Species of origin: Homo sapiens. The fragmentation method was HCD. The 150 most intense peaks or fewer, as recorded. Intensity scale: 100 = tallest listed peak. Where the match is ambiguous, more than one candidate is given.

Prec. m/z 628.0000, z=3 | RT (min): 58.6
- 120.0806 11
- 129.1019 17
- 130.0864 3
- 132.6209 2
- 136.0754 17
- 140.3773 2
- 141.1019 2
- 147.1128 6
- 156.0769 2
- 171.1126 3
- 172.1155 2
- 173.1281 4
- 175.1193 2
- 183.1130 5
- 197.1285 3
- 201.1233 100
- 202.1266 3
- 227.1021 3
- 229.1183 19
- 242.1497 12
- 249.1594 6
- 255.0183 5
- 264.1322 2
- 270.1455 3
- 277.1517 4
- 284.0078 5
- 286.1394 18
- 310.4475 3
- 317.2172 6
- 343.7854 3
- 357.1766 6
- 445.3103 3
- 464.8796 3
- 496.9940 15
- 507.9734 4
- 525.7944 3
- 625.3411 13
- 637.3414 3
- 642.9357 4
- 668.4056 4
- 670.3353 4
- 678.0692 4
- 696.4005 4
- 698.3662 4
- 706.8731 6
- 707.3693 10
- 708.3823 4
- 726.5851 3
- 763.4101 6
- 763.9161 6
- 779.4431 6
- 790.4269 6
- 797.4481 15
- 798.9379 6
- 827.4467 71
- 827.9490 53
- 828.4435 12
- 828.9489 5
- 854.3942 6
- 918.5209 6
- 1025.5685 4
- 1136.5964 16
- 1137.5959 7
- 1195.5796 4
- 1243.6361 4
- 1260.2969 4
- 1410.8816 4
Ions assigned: 201.1233 a2, 827.4467 y15^2+, 827.9490 y15^2+ 13C, 229.1183 b2, 286.1394 b3, 136.0754 immonium Y, 129.1019 y1-H2O, 1136.5964 y10, 625.3411 y11^2+, 828.4435 y15^2+ 13C2, 242.1497 internal LGA, 707.3693 y12^2+ 13C, 1137.5959 y10 13C, 317.2172 y3, 357.1766 b4, 706.8731 y12^2+, 763.9161 y13^2+ 13C, 763.4101 y13^2+, 147.1128 y1, 918.5209 y8, 249.1594 internal LY-CO, 798.9379 y14^2+, 790.4269 y7, 828.9489 y15^2+ 13C3, 698.3662 y12-NH3^2+, 277.1517 internal LY, 130.0864 y1-NH3, 445.3103 y4, 202.1266 a2 13C, 171.1126 internal LG
Candidates:
  DLGALYLSMKDTEKGIK	strong, 90%
Modified residues: none
Chemical formula: C83H140N20O27S
Error: -7.2 ppm
Intensity explained: 73%
Backbone bonds with an ion: 11 of 16
From protein: Pleckstrin (PLEK, P08567)
Position in protein: 125-141
Species: Homo sapiens
Observed mass: 1880.978 Da
Order not fixed by the main ion series: D1-L2, S8-M9, D11-E13, G15-I16